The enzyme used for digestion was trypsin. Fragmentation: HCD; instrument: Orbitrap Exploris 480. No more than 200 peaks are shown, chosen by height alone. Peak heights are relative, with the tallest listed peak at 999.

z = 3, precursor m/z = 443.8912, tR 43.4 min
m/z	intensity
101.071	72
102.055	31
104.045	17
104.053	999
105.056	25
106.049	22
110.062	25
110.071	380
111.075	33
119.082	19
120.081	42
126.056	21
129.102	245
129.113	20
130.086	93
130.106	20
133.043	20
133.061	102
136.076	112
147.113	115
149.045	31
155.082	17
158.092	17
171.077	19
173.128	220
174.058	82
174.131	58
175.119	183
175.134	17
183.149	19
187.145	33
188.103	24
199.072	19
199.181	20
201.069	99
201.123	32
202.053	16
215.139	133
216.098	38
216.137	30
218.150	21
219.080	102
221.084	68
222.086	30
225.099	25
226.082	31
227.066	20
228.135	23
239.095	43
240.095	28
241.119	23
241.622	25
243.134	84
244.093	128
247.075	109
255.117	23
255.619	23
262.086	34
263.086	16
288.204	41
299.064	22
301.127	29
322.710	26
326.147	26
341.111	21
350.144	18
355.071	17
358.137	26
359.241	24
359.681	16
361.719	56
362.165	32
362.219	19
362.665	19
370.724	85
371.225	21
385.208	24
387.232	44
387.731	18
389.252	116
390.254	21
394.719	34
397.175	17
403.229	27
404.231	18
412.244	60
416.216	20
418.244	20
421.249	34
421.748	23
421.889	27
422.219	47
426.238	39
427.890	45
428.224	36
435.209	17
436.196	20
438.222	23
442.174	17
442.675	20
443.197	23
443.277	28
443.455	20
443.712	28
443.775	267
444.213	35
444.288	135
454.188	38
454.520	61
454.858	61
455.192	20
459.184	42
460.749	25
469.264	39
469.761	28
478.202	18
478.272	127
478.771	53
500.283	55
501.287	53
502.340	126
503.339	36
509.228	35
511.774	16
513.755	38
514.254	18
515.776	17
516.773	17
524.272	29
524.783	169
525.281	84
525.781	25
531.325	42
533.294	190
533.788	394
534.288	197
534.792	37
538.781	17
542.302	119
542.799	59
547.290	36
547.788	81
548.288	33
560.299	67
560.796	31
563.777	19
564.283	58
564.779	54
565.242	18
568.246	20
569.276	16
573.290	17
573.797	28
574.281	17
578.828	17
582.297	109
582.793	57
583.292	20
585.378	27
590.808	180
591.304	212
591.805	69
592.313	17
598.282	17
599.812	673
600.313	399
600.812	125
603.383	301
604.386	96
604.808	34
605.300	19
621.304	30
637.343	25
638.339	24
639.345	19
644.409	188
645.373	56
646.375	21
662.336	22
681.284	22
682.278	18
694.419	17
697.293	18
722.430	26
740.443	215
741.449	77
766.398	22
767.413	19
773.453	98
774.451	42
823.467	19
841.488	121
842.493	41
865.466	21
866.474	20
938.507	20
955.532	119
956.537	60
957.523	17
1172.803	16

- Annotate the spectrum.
  101.071 [immonium Q]; 104.053 [immonium M]; 105.056 [immonium M M+1]; 110.071 [immonium H]; 111.075 [immonium H M+1]; 129.113 [immonium R]; 158.092 [y1-NH3]; 175.119 [y1]; 187.145 [internal-TL-CO]; 188.103 [internal-NT-CO]; 215.139 [internal-TL]; 216.098 [internal-NT]; 219.080 [a2]; 244.093 [internal-DQ]; 247.075 [b2]; 288.204 [y2]; 358.137 [internal-DQN]; 361.719 [y6-H2O++]; 362.219 [y6-H2O++ M+1]; 370.724 [y6++]; 371.225 [y6++ M+1]; 389.252 [y3]; 390.254 [y3 M+1]; 412.244 [y7-H2O++]; 421.249 [y7++]; 421.748 [y7++ M+1]; 438.222 [precursor-NH3+++]; 459.184 [internal-DQNT]; 469.264 [y8-H2O++]; 478.272 [y8++]; 478.771 [y8++ M+1]; 502.340 [y4]; 533.294 [y9-H2O++]; 533.788 [y9-NH3++]; 534.288 [y9-NH3++ M+1]; 534.792 [y9-NH3++ M+2]; 542.302 [y9++]; 542.799 [y9++ M+1]; 569.276 [b10-H2O++]; 585.378 [y5-H2O]; 590.808 [y10-H2O++]; 591.304 [y10-NH3++]; 591.805 [y10-NH3++ M+1]; 592.313 [y10-NH3++ M+2]; 599.812 [y10++]; 600.313 [y10++ M+1]; 600.812 [y10++ M+2]; 603.383 [y5]; 604.386 [y5 M+1]; 722.430 [y6-H2O]; 740.443 [y6]; 741.449 [y6 M+1]; 823.467 [y7-H2O]; 841.488 [y7]; 842.493 [y7 M+1]; 938.507 [y8-NH3]; 955.532 [y8]; 956.537 [y8 M+1]

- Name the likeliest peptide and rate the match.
  MDQNTHTLTLR
Confidence: 0.99
Close rivals: n/a

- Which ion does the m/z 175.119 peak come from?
  Ion: y1. m/z: 175.119. Corresponds to the last residue (R), charge 1+.

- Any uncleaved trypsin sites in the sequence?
  No site was missed.